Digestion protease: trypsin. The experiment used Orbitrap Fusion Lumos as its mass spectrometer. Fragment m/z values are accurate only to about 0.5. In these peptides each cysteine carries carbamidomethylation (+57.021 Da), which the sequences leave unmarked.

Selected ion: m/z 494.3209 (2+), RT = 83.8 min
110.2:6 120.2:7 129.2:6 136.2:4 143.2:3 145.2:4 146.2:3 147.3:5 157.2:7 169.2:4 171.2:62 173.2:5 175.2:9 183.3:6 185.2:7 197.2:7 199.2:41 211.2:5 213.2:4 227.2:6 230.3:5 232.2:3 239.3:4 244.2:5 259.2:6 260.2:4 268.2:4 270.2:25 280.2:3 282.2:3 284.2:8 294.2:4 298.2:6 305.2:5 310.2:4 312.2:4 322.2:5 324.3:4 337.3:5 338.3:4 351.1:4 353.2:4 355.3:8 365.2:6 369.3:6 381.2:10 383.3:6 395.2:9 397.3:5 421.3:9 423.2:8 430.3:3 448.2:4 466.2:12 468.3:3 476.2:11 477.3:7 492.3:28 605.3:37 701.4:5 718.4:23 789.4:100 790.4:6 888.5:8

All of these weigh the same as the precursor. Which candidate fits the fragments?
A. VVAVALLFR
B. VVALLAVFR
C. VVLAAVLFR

B
Looking at matched b and y ions, we get 10 for A, 12 for B and 10 for C.

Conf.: 99%
Labelled peaks:
y1 +R 175.2
y2 +F 322.2
y3 +V 421.3
y4 +A 492.3
y5 +L 605.3
y6 +L 718.4
y7 +A 789.4
y7 2+ 395.2
y8 +V 888.5
b2 +VV 199.2
b3 +A 270.2
b4 +L 383.3
y1-H2O 157.2
y2-NH3 305.2
b4-H2O 365.2
a2 171.2
a4 355.3
immonium F 120.2
y7 M+1 790.4